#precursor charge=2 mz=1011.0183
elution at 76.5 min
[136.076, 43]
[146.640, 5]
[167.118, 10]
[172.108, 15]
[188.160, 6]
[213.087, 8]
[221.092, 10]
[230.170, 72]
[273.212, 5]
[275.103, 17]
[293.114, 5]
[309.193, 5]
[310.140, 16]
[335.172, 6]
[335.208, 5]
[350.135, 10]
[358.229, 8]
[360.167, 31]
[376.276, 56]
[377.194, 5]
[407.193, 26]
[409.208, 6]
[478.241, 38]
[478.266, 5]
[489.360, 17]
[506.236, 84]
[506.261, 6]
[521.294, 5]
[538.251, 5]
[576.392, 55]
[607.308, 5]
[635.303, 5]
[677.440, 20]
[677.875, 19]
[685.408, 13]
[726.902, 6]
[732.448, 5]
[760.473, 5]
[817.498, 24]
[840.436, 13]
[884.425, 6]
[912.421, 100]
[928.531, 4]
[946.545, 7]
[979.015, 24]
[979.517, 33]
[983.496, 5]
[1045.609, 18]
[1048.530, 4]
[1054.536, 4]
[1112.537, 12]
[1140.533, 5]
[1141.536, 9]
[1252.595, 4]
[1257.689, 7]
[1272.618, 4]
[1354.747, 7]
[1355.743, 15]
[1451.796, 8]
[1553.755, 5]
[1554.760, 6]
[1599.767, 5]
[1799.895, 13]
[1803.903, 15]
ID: (ac)-SYGRPPPDVEGM(ox)TSLK(tmt)
Reliability: very high, 99%
Not ruled out: nothing close
PTMs: acetylation on the N-terminus, oxidation on M12 and a TMT 6/10/11-plex tag on K16; Mass error: +4.1 ppm; Explained intensity: 75%; Cleavages seen: 9 of 15; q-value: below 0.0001; Species: Mus musculus; Neutral mass: 2020.022 Da; Residues whose order the peaks leave open: S1-Y2, P5-D8, V9-E10, G11-M12
Interpreted peaks: 376.276 (y1), 489.360 (y2), 576.392 (y3), 677.440 (y4), 293.114 (b2), 350.135 (b3), 506.236 (b4), 912.421 (b8), 1140.533 (b10), 760.473 (y5-CH4SO), 817.498 (y6-CH4SO), 946.545 (y7-CH4SO), 1045.609 (y8-CH4SO), 1257.689 (y10-CH4SO), 1354.747 (y11-CH4SO), 1451.796 (y12-CH4SO), 275.103 (b2-H2O), 478.241 (a4), 884.425 (a8), 1112.537 (a10), 979.015 (parent-CH4SO 2+), 213.087 (int. PD), 221.092 (int. YG), 310.140 (int. PPD), 377.194 (int. YGR), 407.193 (int. PPPD), 409.208 (int. PPDV), 506.261 (int. PPPDV), 538.251 (int. PPDVE), 635.303 (int. PPPDVE), 136.076 (immonium Y), 230.170 (whole tag), 979.517 (parent-CH4SO 2+ 13C)

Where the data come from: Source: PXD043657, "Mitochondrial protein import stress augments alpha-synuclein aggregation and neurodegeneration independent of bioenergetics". The specimen is from Mus musculus. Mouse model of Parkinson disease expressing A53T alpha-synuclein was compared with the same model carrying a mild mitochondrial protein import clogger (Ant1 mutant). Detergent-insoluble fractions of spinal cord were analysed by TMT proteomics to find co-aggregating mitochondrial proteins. Conditions of this sample: material: spinal cord, Triton X-100 insoluble fraction; extract: 0.5% Triton X-100 insoluble fraction. Digestion was done with trypsin. Spectrometer: Orbitrap Fusion Lumos.